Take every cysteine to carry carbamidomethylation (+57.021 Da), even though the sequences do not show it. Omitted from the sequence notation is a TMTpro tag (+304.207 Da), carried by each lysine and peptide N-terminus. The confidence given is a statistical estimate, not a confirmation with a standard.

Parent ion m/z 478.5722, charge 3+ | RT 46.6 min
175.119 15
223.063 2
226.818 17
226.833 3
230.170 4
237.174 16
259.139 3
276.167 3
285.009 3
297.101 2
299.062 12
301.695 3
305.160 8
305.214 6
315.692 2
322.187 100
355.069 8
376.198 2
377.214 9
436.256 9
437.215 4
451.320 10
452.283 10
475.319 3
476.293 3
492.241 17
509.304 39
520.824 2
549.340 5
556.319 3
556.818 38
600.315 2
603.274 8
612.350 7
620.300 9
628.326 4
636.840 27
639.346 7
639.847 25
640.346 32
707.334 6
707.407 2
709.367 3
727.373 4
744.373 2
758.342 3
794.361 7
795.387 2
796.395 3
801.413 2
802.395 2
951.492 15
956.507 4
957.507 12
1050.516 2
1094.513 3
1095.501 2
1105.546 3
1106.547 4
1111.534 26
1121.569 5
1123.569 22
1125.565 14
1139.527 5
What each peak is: y1 at 175.12, y2 at 276.17, y3 at 377.21, y4 at 492.24, y5 at 620.30, y6 at 707.33, y7 at 794.36, b1 at 452.28, b2 at 509.30, b3 at 640.35, b4 at 727.37, y2-17 at 259.14, y5-17 at 603.27, b4-18 at 709.37, b5-18 at 796.40, a3 at 612.35, tag ion at 305.21
Assignment: FGMSSQDTTR
Posterior probability: 99%
Alternatives: nothing close
Chemical formula: C53[13C]7H97N15[15N]2O21S | Precursor error: +0.5 ppm | Intensity explained: 28% | Backbone bonds with an ion: 9 of 9 | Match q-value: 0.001 | Species: Bdellovibrio bacteriovorus | Observed mass: 1432.695 Da | Order taken from the database: none

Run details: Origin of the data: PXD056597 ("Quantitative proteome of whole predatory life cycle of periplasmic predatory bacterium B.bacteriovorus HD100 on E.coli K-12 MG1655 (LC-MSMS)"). The sample derives from Bdellovibrio bacteriovorus HD100. The sample: strain: HD100 and K-12 MG1655; material: cell pellet; genotype: wild type; medium: Ca/HEPES buffer. The digesting enzyme was trypsin. MS/MS acquired on Orbitrap Fusion Lumos.